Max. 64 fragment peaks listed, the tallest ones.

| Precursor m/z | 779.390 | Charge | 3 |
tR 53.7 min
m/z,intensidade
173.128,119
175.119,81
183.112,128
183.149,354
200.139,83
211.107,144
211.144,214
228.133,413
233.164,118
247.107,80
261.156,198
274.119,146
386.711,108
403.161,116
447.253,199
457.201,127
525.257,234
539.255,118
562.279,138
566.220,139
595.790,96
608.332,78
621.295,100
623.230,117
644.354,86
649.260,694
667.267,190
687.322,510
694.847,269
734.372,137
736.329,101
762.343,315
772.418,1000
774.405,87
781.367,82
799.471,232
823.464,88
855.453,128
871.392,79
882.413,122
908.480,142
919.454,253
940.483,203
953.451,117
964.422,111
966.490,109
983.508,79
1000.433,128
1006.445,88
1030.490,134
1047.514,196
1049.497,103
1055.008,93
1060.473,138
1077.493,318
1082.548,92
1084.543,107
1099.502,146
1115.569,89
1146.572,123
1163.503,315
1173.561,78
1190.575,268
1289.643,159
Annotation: 261.156 y2; 447.253 y4; 562.279 y5; 772.418 y7; 386.711 y7^2; 919.454 y8; 1047.514 y9; 1146.572 y10; 940.483 y17^2; 1055.008 y19^2; 228.133 b2; 457.201 b4; 964.422 b9; 1077.493 b10; 539.255 b10^2; 1190.575 b11; 595.790 b11^2; 1289.643 b12; 855.453 y8-CH4SO; 983.508 y9-CH4SO; 1030.490 y9-NH3; 908.480 y17-CH4SO^2; 211.107 b2-NH3; 1060.473 b10-NH3; 1173.561 b11-NH3; 200.139 a2; 1049.497 a10; 183.149 internal PL-CO; 211.144 internal PL; 621.295 internal PDTHGI
Sequence: LNNDPDTHGIIVQM(ox)PLDSVNK
Confidence: firm
Explained intensity: 51%
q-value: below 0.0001
Measured neutral mass: 2335.148 Da
Residues the ladder does not order: L1-N2, N3-D4, P5-G9, P15-L16, S18-V19, N20-K21

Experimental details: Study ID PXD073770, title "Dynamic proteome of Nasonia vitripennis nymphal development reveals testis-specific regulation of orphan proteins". Sample: Nasonia vitripennis. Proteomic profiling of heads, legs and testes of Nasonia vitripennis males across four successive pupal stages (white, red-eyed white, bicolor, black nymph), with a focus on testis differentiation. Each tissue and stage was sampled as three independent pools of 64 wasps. Digestion: trypsin. Tandem mass spectra were obtained on Q Exactive HF.